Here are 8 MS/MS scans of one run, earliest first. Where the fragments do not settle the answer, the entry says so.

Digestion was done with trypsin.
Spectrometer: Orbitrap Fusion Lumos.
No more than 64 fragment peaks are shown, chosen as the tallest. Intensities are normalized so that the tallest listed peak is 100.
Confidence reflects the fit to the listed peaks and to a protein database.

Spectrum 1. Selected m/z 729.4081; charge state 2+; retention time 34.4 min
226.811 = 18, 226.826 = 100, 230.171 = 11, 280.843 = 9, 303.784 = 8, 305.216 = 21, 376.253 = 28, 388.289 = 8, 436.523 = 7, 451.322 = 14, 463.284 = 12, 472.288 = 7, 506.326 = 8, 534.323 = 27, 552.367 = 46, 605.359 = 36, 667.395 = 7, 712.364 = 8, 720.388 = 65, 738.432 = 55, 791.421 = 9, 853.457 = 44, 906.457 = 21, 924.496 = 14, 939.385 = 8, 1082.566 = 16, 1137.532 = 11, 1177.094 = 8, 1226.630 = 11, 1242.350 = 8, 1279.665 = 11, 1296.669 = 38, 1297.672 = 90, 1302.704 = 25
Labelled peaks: [(305.216, "whole tag"), (376.253, "b1"), (451.322, "y1"), (463.284, "b2"), (506.326, "a3"), (534.323, "b3"), (552.367, "y2"), (605.359, "b4"), (667.395, "y3"), (720.388, "b5"), (738.432, "y4"), (791.421, "b6"), (853.457, "y5"), (906.457, "b7"), (924.496, "y6"), (1082.566, "y8")]
Sequence: [+304.2071]-ASAAN[+0.9840]ADTK[+304.2071], probability 0.99
Mods: a TMTpro tag on the N-terminus, deamidation on N5 and a TMTpro tag on K9
Intensity explained: 52%

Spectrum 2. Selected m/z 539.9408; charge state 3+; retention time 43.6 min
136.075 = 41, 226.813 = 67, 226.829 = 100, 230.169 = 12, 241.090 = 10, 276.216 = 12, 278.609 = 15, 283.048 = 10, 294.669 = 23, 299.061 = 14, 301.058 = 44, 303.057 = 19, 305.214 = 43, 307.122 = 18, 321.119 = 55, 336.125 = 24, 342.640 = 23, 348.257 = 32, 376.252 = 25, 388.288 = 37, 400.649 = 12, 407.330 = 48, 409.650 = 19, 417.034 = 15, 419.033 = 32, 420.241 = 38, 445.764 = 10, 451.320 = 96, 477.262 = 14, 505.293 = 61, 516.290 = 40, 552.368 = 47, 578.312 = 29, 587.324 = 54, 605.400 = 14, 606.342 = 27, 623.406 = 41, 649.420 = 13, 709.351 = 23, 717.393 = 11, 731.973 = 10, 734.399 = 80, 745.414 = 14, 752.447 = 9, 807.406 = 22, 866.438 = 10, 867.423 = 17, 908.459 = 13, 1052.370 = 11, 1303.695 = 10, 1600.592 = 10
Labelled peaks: [(136.075, "Imm-Y"), (305.214, "whole tag"), (420.241, "b1"), (477.262, "b2"), (516.290, "y5"), (578.312, "b3"), (587.324, "y6"), (709.351, "b4"), (807.406, "y8"), (867.423, "b6"), (908.459, "y9")]
Sequence: [+304.2071]-N[+0.9840]GTMTGYAGGVQR at M+1, probability 0.55; else something else, probability 0.45

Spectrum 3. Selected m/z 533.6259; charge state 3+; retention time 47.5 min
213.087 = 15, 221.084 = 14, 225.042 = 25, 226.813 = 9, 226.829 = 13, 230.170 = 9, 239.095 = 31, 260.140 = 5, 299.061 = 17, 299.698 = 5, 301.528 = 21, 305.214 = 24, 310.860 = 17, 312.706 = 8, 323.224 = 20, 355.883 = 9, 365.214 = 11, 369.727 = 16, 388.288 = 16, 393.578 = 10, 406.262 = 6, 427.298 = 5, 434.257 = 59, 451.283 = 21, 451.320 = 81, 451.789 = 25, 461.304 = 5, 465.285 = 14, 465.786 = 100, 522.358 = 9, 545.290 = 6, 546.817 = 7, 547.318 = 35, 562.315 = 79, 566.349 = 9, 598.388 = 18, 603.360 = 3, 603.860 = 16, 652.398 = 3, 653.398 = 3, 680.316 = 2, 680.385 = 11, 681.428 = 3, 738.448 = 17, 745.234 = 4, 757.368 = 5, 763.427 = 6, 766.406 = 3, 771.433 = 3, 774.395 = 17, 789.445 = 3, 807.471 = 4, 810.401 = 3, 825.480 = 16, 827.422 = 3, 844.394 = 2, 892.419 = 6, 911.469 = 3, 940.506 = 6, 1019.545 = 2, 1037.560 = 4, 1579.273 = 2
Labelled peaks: [(299.698, "y2++"), (305.214, "whole tag"), (369.727, "y4++"), (406.262, "a1"), (434.257, "b1"), (451.320, "y1"), (545.290, "b2-NH3"), (562.315, "b2"), (598.388, "y2"), (681.428, "y3"), (738.448, "y4"), (757.368, "b4-NH3"), (774.395, "b4"), (807.471, "y5-H2O"), (825.480, "y5"), (844.394, "b5-NH3"), (940.506, "y6"), (1019.545, "y7-H2O"), (1037.560, "y7")]
Sequence: [+304.2071]-EQPDSGT[-18.0106]FK[+304.2071], probability 0.85; else something else, probability 0.15
Mods: a TMTpro tag on the N-terminus, dehydration on T7 and a TMTpro tag on K9
Intensity explained: 40%

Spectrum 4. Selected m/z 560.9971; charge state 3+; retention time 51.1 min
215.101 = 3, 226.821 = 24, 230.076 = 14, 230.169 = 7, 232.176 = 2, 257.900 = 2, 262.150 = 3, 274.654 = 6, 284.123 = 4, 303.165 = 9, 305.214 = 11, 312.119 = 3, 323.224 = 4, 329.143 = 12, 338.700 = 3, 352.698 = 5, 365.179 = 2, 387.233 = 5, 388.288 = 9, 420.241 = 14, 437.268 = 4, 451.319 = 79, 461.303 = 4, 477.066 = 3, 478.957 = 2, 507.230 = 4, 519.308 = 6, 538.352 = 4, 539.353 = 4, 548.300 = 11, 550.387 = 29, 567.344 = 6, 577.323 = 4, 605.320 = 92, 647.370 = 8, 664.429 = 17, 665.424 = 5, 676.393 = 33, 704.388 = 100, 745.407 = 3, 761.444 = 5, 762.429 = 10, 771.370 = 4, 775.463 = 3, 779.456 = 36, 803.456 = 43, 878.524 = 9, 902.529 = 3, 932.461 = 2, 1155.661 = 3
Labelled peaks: [(215.101, "internal-VN[+0.9840]"), (230.076, "internal-N[+0.9840]N"), (305.214, "whole tag"), (329.143, "internal-VN[+0.9840]N"), (420.241, "b1"), (451.319, "y1"), (548.300, "b2"), (550.387, "y2"), (567.344, "y8++"), (577.323, "a3"), (605.320, "b3"), (664.429, "y3"), (676.393, "a4"), (704.388, "b4"), (761.444, "y4-H2O"), (762.429, "y4-NH3"), (775.463, "a5"), (779.456, "y4"), (803.456, "b5"), (878.524, "y5"), (902.529, "b6")]
Sequence: [+304.2071]-DQGVVVN[+0.9840]NVK[+304.2071], probability 0.90; else [+304.2071]-DQGVVVNN[+0.9840]VK[+304.2071], probability 0.05
These differ only in where the modification sits.
Mods: a TMTpro tag on the N-terminus, deamidation on N7 and a TMTpro tag on K10
Intensity explained: 79%

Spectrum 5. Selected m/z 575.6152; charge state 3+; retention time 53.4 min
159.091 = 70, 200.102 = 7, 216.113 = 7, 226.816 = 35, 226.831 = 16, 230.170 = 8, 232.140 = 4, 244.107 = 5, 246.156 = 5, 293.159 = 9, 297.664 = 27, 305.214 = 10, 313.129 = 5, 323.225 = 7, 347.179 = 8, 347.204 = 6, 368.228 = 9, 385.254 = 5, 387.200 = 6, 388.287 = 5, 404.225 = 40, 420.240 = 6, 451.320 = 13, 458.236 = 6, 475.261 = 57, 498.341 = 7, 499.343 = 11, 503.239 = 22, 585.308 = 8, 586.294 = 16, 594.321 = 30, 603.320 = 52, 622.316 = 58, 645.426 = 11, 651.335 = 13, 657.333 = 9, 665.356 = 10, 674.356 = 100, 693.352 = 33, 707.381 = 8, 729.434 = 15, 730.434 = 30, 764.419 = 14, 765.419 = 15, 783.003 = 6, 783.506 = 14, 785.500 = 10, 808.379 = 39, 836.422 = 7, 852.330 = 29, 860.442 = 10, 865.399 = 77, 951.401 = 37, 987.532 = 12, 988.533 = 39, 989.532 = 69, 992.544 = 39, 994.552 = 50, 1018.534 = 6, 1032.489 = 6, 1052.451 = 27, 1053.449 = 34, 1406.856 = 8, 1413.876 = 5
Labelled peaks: [(159.091, "Imm-W"), (200.102, "internal-AQ"), (216.113, "internal-GW-CO"), (244.107, "internal-GW"), (246.156, "y2"), (293.159, "y6-H2O++"), (305.214, "whole tag"), (347.204, "y3"), (387.200, "y4-NH3"), (404.225, "y4"), (458.236, "y5-NH3"), (475.261, "y5"), (585.308, "y6-H2O"), (586.294, "y6-NH3"), (594.321, "a3"), (603.320, "y6"), (622.316, "b3"), (657.333, "y7-NH3"), (665.356, "a4"), (674.356, "y7"), (693.352, "b4"), (808.379, "b5"), (860.442, "y8"), (865.399, "b6"), (1032.489, "y10")]
Sequence: [+304.2071]-D[-18.0106]GYADGWAQAGTAR, probability 0.55; else something else, probability 0.45

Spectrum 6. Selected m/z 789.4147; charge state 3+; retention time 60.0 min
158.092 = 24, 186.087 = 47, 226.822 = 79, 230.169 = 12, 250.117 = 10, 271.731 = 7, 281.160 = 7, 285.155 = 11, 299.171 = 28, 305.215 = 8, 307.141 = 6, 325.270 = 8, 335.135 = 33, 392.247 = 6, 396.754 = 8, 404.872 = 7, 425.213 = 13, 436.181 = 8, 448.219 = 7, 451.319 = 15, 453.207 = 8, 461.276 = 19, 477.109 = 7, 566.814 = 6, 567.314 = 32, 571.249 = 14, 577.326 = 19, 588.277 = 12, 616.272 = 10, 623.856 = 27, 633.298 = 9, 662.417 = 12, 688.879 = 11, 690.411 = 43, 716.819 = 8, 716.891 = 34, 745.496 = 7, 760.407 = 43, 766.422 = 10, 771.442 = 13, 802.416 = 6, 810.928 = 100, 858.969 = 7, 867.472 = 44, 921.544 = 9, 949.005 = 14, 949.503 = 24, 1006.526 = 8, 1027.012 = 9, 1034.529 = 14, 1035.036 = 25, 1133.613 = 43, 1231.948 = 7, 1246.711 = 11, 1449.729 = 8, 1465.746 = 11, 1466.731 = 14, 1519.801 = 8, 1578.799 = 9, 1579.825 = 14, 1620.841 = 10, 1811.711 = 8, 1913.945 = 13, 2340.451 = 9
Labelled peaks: [(158.092, "a2"), (186.087, "b2"), (281.160, "b3-H2O"), (285.155, "internal-IGN"), (299.171, "b3"), (305.215, "whole tag"), (335.135, "internal-GNY"), (396.754, "y4++"), (448.219, "internal-IGNY"), (451.319, "y1"), (453.207, "b5-NH3"), (461.276, "y5++"), (567.314, "y7++"), (616.272, "b6-NH3"), (623.856, "y8++"), (633.298, "b6"), (716.891, "y10++"), (760.407, "y11++"), (802.416, "y12-NH3++"), (810.928, "y12++"), (867.472, "y13++"), (921.544, "y5"), (949.005, "y14++"), (949.503, "y14++ M+1"), (1034.529, "y16++"), (1035.036, "y16++ M+1"), (1133.613, "y7"), (1246.711, "y8"), (1519.801, "y11"), (1620.841, "y12")]
Sequence: NAIGNYITSGELPDENARK[+304.2071], probability 0.99
Mods: a TMTpro tag on K19
Intensity explained: 61%

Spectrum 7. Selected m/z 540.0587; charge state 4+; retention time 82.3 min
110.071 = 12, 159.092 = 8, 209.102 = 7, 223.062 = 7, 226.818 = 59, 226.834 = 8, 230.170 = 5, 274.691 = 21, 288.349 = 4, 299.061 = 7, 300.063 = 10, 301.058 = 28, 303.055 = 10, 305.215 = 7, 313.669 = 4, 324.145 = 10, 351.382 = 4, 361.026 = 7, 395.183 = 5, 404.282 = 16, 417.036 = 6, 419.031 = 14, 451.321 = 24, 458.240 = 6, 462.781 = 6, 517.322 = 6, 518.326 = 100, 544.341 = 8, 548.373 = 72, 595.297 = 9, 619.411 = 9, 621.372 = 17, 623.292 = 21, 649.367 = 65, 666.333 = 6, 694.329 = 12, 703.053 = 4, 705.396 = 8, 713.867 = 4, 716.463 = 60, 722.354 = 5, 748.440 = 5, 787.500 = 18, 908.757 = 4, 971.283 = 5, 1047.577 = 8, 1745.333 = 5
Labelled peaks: [(110.071, "Imm-H"), (159.092, "Imm-W"), (209.102, "internal-HA"), (274.691, "y2++"), (305.215, "whole tag"), (324.145, "internal-WH"), (395.183, "internal-WHA"), (404.282, "b1"), (451.321, "y1"), (462.781, "y6++"), (518.326, "b2"), (548.373, "y2"), (619.411, "y3"), (621.372, "a3"), (649.367, "b3"), (705.396, "y10++"), (716.463, "y4"), (748.440, "b4"), (787.500, "y5"), (1047.577, "b7")]
Sequence: [+304.2071]-VNMVADLWHAPAPK[+304.2071], probability 0.99
Mods: a TMTpro tag on the N-terminus and a TMTpro tag on K14
Intensity explained: 64%

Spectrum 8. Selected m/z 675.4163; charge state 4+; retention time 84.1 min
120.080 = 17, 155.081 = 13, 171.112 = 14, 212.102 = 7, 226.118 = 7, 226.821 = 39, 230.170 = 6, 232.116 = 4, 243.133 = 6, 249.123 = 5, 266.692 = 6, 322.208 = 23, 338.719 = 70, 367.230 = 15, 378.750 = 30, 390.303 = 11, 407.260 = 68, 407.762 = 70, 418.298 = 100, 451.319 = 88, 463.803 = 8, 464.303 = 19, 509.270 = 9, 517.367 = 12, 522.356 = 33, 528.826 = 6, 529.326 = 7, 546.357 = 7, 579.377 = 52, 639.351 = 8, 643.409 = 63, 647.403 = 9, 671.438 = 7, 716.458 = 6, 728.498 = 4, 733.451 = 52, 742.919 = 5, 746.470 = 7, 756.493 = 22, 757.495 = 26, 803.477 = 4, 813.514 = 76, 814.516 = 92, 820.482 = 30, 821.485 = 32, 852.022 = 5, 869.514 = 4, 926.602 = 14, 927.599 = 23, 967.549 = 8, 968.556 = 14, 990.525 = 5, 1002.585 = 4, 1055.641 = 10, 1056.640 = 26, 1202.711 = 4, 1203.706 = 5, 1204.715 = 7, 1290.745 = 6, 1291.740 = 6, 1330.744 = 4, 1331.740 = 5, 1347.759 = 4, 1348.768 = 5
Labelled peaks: [(120.080, "Imm-F"), (212.102, "internal-GPG"), (226.118, "internal-PGA"), (390.303, "a1"), (418.298, "b1"), (451.319, "y1"), (643.409, "b3"), (728.498, "a4"), (746.470, "internal-AK[+304.2071]EL"), (756.493, "b4"), (757.495, "b4 M+1"), (813.514, "b5"), (814.516, "b5 M+1"), (926.602, "b6"), (927.599, "b6 M+1"), (1002.585, "b14++"), (1055.641, "b7"), (1056.640, "b7 M+1"), (1202.711, "b8"), (1203.706, "b8 M+1"), (1204.715, "b8 M+2")]
Sequence: [+304.2071]-LPQLGIEFSGPGAK[+304.2071]ELK[+304.2071] at M+2, probability 0.90
Mods: a TMTpro tag on the N-terminus, a TMTpro tag on K14 and a TMTpro tag on K17
Intensity explained: 45%